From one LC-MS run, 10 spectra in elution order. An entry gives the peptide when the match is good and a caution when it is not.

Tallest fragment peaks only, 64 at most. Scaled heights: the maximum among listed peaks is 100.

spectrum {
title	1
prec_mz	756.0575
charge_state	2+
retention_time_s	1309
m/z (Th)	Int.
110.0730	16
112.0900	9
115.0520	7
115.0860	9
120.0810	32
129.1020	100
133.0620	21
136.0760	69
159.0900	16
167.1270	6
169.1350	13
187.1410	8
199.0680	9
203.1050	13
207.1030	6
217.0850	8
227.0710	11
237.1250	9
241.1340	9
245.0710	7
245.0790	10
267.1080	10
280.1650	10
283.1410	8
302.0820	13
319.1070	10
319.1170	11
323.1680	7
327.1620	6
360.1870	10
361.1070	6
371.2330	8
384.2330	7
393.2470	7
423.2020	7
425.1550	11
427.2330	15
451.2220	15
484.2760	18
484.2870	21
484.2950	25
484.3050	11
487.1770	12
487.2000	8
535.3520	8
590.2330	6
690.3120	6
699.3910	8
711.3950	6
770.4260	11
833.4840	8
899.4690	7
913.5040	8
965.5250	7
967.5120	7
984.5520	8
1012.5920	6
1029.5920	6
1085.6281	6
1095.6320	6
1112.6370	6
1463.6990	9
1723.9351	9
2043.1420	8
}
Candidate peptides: no peptide assigned

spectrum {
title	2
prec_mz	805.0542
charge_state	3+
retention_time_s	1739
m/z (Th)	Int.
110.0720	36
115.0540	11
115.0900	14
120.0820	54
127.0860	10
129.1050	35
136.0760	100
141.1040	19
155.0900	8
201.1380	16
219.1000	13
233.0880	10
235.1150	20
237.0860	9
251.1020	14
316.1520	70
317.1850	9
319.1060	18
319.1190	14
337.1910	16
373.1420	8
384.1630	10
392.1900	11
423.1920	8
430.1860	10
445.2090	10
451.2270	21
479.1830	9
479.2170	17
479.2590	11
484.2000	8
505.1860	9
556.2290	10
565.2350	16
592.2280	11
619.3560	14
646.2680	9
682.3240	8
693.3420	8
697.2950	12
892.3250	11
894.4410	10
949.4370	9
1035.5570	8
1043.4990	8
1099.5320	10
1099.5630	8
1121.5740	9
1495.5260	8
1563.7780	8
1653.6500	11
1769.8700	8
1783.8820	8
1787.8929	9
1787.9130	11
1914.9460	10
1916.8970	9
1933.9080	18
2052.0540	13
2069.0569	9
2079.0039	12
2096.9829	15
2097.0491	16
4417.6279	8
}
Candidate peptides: unassigned

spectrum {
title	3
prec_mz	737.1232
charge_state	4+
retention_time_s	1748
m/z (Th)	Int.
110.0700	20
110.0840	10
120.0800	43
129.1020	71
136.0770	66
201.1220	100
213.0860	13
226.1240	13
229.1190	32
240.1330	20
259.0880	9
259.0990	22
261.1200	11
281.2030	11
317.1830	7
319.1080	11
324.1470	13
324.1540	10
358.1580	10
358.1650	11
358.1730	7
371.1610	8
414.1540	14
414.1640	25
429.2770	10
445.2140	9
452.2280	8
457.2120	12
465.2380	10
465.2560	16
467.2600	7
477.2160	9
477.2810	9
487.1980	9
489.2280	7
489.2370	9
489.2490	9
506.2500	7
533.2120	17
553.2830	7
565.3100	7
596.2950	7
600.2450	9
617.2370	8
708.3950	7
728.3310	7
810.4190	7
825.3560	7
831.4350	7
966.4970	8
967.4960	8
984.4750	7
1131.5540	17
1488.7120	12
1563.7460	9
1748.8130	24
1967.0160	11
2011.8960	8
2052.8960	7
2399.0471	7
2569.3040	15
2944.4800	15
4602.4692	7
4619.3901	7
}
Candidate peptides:
1. DLEEVKQKVQPYLDEFQKKWHEE 90%
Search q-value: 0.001
Assignments:
- 201.1220: a2
- 136.0770: immonium Y
- 120.0800: immonium F
- 229.1190: b2
- 414.1640: y3
- 1748.8130: y13
- 110.0700: immonium H
- 1131.5540: y8
- 324.1470: internal WH
- 1488.7120: y11
- 261.1200: internal PY
- 358.1580: b3
- 487.1980: b4
- 259.0880: y2-18
- 600.2450: y4
- 967.4960: y7-18 iso1
- 966.4970: y7-18
- 489.2280: internal PYLD
- 984.4750: y7
- 728.3310: y5

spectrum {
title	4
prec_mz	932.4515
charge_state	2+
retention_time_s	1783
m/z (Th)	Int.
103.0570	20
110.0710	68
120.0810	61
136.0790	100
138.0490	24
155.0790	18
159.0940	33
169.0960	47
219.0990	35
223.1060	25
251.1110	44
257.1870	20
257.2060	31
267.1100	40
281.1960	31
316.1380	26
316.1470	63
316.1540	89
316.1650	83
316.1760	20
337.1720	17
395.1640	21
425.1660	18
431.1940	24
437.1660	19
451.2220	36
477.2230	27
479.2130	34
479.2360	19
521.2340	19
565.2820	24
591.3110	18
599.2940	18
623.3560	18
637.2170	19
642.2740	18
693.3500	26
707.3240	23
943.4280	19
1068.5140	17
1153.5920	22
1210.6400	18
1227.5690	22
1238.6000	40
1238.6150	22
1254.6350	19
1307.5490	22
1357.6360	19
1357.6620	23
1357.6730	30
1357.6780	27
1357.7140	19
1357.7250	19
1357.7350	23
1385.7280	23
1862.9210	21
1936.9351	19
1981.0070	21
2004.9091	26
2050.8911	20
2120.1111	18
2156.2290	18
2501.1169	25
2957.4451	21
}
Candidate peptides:
1. HEATLRCWALGFYPAE 90%
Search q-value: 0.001
Assignments:
- 136.0790: immonium Y
- 110.0710: immonium H
- 316.1470: y3
- 120.0810: immonium F
- 267.1100: b2
- 219.0990: y2
- 479.2130: y4
- 159.0940: immonium W
- 693.3500: b12(2+)
- 1238.6150: b11
- 479.2360: internal FYPA
- 591.3110: b10(2+)
- 1068.5140: b9

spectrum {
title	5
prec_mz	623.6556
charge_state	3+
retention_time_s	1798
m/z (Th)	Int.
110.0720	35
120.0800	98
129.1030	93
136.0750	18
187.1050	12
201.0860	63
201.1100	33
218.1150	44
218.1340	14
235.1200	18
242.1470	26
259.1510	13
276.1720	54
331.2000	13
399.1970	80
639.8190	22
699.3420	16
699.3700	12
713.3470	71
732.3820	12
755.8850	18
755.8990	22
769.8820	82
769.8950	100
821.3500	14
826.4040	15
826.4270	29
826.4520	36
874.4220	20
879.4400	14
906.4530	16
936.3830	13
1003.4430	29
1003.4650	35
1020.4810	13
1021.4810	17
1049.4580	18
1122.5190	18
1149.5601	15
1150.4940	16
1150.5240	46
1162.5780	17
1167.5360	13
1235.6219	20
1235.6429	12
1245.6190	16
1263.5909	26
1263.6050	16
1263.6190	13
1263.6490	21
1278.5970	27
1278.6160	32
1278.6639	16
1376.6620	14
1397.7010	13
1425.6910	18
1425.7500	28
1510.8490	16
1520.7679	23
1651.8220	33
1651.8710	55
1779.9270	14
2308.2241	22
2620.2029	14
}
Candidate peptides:
1. FKTLDSWRDEFLIQA 99%
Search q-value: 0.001
Assignments:
- 120.0800: immonium F
- 769.8820: b12(2+)
- 713.3470: b11(2+)
- 201.0860: y2-17
- 1651.8710: b13
- 276.1720: b2
- 218.1150: y2
- 1278.6160: b10
- 826.4270: b13(2+)
- 1520.7679: b12-18
- 639.8190: b10(2+)
- 1425.6910: b11
- 1149.5601: b9
- 1779.9270: b14
- 259.1510: b2-17
- 331.2000: y3
- 1397.7010: a11

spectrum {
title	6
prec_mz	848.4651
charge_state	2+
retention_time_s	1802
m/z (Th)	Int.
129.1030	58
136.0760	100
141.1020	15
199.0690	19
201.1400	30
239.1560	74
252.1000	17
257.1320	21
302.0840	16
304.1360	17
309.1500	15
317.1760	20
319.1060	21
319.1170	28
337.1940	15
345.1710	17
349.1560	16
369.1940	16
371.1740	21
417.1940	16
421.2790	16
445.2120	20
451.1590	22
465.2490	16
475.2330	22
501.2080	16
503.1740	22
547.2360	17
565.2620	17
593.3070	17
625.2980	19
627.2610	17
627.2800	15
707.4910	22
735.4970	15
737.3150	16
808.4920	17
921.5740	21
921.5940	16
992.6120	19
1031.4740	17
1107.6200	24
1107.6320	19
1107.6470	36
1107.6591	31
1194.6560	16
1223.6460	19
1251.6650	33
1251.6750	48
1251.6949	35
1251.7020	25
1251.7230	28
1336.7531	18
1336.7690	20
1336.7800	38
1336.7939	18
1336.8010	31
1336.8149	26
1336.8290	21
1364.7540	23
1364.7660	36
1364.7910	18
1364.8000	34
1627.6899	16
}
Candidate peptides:
1. LPAIRALWADSGIQNA 90%
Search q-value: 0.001
Assignments:
- 1251.6750: b12
- 1336.7800: a13
- 1364.7660: b13
- 707.4910: a7
- 921.5740: b8
- 1107.6320: b10
- 992.6120: b9
- 1194.6560: b11
- 735.4970: b7

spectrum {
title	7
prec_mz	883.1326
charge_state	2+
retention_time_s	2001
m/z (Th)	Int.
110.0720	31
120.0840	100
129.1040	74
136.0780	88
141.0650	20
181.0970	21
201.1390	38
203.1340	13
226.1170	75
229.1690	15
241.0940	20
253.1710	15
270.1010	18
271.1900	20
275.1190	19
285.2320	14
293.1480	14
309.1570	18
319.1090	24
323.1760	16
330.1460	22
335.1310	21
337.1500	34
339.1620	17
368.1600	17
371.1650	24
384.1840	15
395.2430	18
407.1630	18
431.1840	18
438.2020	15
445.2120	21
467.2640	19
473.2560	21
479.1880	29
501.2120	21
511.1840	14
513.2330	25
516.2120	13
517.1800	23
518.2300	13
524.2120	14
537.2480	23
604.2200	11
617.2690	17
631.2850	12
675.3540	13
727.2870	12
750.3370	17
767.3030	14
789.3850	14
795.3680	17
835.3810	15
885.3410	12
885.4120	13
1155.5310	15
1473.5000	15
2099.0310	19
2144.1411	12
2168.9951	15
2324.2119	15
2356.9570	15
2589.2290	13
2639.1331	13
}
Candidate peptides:
1. KIKTVKRLVKVKVLL 50%
Assignments: none

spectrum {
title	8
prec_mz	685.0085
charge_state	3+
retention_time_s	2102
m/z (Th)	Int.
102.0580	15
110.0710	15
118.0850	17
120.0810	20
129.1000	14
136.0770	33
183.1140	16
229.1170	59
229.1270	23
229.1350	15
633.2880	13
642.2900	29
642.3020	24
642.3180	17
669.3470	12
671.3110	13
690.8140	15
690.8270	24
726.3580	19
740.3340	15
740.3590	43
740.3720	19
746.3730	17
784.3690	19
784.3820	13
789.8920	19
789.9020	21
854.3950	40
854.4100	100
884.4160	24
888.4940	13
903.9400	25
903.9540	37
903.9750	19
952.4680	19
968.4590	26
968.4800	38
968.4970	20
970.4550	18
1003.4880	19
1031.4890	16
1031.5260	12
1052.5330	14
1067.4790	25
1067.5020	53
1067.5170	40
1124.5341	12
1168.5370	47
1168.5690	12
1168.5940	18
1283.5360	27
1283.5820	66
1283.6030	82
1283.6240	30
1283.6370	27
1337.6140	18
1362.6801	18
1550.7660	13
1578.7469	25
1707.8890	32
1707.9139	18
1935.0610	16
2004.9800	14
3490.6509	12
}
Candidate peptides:
1. DTPWLRDFHDPVVEVEV 99%
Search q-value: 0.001
Assignments:
- 854.4100: b14(2+)
- 1283.5820: b10
- 229.1170: y2-18
- 740.3590: b12(2+)
- 642.2900: b10(2+)
- 968.4590: b16(2+)
- 903.9400: b15(2+)
- 1578.7469: b13
- 884.4160: b7
- 120.0810: immonium F
- 1003.4880: a8
- 789.8920: b13(2+)
- 118.0850: y1
- 1031.4890: b8
- 110.0710: immonium H
- 690.8140: b11(2+)
- 633.2880: b10-18(2+)
- 1550.7660: a13
- 1168.5690: b9

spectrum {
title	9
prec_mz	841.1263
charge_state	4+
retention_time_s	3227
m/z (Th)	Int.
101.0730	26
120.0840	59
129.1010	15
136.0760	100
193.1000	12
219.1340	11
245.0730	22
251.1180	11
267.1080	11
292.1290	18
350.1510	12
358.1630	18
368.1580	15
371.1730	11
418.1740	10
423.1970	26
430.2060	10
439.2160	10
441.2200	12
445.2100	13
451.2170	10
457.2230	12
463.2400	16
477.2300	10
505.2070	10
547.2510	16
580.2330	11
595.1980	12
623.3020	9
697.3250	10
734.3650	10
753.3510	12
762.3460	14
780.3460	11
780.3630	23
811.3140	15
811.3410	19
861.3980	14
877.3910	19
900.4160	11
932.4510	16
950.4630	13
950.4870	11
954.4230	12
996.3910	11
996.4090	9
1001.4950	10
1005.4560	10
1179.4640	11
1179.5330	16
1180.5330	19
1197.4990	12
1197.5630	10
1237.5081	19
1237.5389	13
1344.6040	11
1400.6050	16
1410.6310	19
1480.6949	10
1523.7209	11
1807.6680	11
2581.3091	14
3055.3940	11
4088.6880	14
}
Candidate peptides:
1. KMRRQEEMMWEKEEKMRRQEEM(ox)MW 10%
2. KMRRQEEMMWEKEEKMRRQEEMM(ox)W 10%
3. KMRRQEEM(ox)MWEKEEKMRRQEEMMW 10%
4. KMRRQEEMM(ox)WEKEEKMRRQEEMMW 10%
Positional isomers that this scan does not fully resolve.
Assignments (first sequence):
- 101.0730: immonium Q

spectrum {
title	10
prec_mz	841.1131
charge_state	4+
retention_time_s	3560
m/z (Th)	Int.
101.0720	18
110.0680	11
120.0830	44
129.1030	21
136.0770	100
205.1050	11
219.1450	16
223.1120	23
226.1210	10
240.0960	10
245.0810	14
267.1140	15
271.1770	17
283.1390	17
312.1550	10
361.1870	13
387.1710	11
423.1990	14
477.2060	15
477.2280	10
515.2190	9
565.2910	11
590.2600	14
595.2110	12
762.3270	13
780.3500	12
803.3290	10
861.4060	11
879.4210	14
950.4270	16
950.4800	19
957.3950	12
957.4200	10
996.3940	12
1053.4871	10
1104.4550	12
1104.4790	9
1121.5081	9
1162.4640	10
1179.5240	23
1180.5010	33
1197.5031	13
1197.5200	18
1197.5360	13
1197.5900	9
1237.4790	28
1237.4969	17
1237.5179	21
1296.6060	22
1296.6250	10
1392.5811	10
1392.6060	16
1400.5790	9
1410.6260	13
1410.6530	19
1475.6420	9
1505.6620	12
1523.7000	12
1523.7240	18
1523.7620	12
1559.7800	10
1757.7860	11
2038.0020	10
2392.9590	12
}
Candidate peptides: no confident match

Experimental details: Sample from Homo sapiens. Experimental condition: run type: fraction series; strain: IHW09004; material: HLA-homozygous B lymphoblastoid cells; medium: RPMI with 15% fetal bovine serum and sodium pyruvate; extract: HLA-DQ-bound peptides (SPVL3 antibody affinity eluate); fraction: RP-HPLC fraction 25. Proteolytic digestion was not part of the sample preparation. The data come from TripleTOF 5600.